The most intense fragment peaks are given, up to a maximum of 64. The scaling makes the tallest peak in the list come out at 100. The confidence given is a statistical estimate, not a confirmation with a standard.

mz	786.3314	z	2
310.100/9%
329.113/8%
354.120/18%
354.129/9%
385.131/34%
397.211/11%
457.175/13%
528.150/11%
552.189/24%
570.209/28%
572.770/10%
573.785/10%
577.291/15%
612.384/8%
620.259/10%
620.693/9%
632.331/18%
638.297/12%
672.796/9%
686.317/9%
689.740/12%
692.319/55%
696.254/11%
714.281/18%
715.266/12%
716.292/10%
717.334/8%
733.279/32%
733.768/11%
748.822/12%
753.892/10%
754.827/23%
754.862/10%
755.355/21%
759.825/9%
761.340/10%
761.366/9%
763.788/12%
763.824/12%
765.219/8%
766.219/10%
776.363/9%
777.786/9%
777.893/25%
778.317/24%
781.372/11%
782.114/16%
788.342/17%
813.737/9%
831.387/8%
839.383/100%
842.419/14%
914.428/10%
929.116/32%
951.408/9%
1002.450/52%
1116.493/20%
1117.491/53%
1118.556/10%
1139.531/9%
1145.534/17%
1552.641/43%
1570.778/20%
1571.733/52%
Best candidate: (pyro)-QSEGANYFDNTSQK - high, 90%
Mods: cyclisation to pyroglutamate on the N-terminus; Elemental formula: C66H94N18O27; Precursor error: -3.4 ppm; Intensity explained: 31%; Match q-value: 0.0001; Neutral mass: 1570.648 Da; Order not shown by the fragments: Q1-G4, N10-K14
Fragment annotation:
  839.383 y7
  692.319 y6
  1002.450 y8
  385.131 b4
  733.279 b7
  570.209 b6
  1116.493 y9
  577.291 y5
  715.266 b7-H2O
  310.100 b3-H2O

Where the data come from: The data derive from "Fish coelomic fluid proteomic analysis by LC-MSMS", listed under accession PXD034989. Proteolytic enzyme: trypsin. The mass spectrometer was timsTOF Pro.